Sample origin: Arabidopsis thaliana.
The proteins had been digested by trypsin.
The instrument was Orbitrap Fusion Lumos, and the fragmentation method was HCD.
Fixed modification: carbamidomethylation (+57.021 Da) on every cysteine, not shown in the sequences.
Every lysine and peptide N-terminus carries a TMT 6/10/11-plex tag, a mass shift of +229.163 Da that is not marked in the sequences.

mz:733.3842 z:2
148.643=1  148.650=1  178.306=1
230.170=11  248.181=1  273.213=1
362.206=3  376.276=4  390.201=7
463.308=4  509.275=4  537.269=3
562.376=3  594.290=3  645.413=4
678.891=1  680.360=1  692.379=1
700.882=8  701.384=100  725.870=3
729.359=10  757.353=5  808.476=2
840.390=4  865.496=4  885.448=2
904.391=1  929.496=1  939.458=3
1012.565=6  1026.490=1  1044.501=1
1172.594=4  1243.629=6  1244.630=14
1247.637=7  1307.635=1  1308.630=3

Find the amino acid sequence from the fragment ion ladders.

The uncharged mass of the precursor at m/z 733.3842 (2+) is 1464.754 Da.

The y ladder begins at 19.018 (water plus a proton) and is read from the C-terminus:
y1 376.276: +357.258 = K(+229.16)
y2 463.308: +87.032 = S
y3 562.376: +99.068 = V
y? 929.496: +367.120 = a stretch that the mass alone does not identify
From the final y ion to the full peptide (MH+): 536.27 = a mass that would fit C(+57.02) + F, after taking off the terminal +229.16

b ions, from the N-terminus, starting at a proton (1.007):
b1 390.201: +389.194 = C(+57.02) with the terminal +229.16
b2 537.269: +147.068 = F
b3 594.290: +57.021 = G
b4 757.353: +163.063 = Y
b5 904.391: +147.038 = M(+15.99)
Last b -> MH+ - H2O (whole peptide): 543.36 = a stretch that the mass alone does not identify

Assigned peptide CFGYM(+15.99)VSK, theoretical mass 1464.751 Da.

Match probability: 99%
Identified fragments: {"y1 +K": 376.276, "y2 +S": 463.308, "y3 +V": 562.376, "y6 +GYM(+15.99)": 929.496, "b1 +C": 390.201, "b2 +F": 537.269, "b3 +G": 594.290, "b4 +Y": 757.353, "b5 +M(+15.99)": 904.391, "y4-64": 645.413, "y4-17": 692.379, "y5-64": 808.476, "y6-64": 865.496, "y7-64": 1012.565, "b5-64": 840.390, "b6-64": 939.458, "b7-64": 1026.490, "a1": 362.206, "a2": 509.275, "a4": 729.359, "parent-64(2+)": 701.384, "tag ion": 230.170}